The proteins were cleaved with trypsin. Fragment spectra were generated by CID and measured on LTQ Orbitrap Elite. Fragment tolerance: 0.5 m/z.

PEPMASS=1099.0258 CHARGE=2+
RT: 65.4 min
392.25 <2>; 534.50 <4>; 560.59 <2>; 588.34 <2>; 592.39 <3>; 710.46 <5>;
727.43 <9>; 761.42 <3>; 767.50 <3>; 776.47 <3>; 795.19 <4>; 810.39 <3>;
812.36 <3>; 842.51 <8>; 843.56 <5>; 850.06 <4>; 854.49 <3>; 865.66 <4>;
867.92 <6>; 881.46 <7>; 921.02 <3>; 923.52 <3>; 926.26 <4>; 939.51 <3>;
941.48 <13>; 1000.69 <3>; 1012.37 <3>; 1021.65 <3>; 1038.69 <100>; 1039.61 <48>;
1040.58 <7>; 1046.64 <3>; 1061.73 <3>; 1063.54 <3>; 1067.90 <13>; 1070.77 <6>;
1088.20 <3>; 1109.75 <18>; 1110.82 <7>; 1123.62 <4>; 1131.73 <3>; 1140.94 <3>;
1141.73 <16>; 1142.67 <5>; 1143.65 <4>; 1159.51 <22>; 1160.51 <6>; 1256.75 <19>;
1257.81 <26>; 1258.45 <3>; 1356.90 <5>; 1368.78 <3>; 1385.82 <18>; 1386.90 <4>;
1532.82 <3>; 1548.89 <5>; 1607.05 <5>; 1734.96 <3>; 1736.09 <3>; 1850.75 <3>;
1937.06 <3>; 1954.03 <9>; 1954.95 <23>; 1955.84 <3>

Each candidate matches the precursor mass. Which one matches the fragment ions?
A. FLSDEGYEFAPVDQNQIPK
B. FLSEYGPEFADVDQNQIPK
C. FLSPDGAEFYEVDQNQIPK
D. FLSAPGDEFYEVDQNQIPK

Answer A: FLSDEGYEFAPVDQNQIPK. Matched fragment ions of the b and y series: 16 for A, 9 for B, 8 for C and 7 for D.

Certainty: 99%
Fragment matches: 592.39 b5; 710.46 y6-NH3; 727.43 y6; 812.36 b7; 842.51 y7; 843.56 y7+i; 867.92 y15^2; 923.52 b8-H2O; 941.48 b8; 1021.65 y9-NH3; 1038.69 y9; 1039.61 y9+i; 1109.75 y10; 1110.82 y10+i; 1159.51 b10; 1160.51 b10+i; 1256.75 y11; 1368.78 y12-NH3; 1385.82 y12; 1386.90 y12+i; 1548.89 y13; 1734.96 y15; 1736.09 y15+i; 1954.03 b17